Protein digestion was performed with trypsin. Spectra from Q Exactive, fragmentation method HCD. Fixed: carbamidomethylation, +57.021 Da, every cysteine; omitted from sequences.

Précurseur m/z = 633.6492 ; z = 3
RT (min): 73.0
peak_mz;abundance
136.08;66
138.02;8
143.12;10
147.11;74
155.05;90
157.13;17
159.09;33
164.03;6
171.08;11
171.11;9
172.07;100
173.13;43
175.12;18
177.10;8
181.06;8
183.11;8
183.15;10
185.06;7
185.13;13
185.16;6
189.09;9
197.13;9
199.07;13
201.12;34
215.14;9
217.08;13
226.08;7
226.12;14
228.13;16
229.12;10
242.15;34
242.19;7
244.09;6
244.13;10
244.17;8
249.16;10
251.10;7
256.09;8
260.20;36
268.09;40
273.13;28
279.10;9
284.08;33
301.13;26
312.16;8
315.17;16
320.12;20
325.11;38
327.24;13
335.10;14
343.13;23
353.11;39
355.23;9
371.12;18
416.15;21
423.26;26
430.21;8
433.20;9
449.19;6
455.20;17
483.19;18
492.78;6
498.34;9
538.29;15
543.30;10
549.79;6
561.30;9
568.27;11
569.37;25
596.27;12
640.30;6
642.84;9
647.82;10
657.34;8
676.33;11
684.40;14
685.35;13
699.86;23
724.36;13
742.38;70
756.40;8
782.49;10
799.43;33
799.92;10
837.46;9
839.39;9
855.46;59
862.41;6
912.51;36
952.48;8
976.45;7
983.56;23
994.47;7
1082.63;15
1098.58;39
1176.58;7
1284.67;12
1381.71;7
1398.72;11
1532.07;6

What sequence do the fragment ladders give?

Converting the precursor at m/z 633.6492 (3+) to neutral mass gives 1897.926 Da.

In the y series, reading runs from the C-terminus and begins at water plus a proton (19.018):
y1 147.11: +128.09 = K
y2 260.20: +113.09 = L/I
y3 423.26: +163.06 = Y
y4 538.29: +115.03 = D
y5 685.35: +147.06 = F
y6 742.38: +57.03 = G
y7 855.46: +113.08 = L/I
y8 983.56: +128.10 = K
y9 1098.58: +115.02 = D
y10 1284.67: +186.09 = W
y11 1398.72: +114.05 = N
Difference between MH+ and the last y ion: 500.21 = an unassigned stretch

From these steps alone: [500.21]NWDKLGFDYLK. Any L could be I.

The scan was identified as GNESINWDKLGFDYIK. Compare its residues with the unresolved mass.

Gap 500.21 -> GNESI (500.223)
The whole peptide comes to 1897.921 Da, against 1897.926 measured.

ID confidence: 0.99
Annotation: 136.08: imm. Y | 143.12: internal LG-CO | 147.11: y1 | 155.05: b2-NH3 | 159.09: imm. W | 171.11: internal LG | 172.07: b2 | 173.13: internal SI-CO | 183.11: internal SI-H2O | 189.09: internal ES-CO | 199.07: internal ES-H2O | 201.12: internal SI | 217.08: internal ES | 226.08: internal NE-H2O | 228.13: internal IN | 242.19: y2-H2O | 244.09: internal NE | 244.13: internal DK | 251.10: internal DY-CO | 260.20: y2 | 273.13: internal NW-CO | 279.10: internal DY | 284.08: b3-NH3 | 301.13: internal NW | 315.17: internal SIN | 320.12: internal GFD | 371.12: b4-NH3 | 416.15: internal NWD | 423.26: y3 | 430.21: internal WDK | 483.19: internal GFDY | 538.29: y4 | 642.84: y10(2+) | 685.35: y5 | 699.86: y11(2+) | 724.36: y6-H2O | 742.38: y6 | 756.40: y12(2+) | 799.92: y13(2+) | 837.46: y7-H2O | 855.46: y7 | 983.56: y8 | 1098.58: y9 | 1284.67: y10 | 1398.72: y11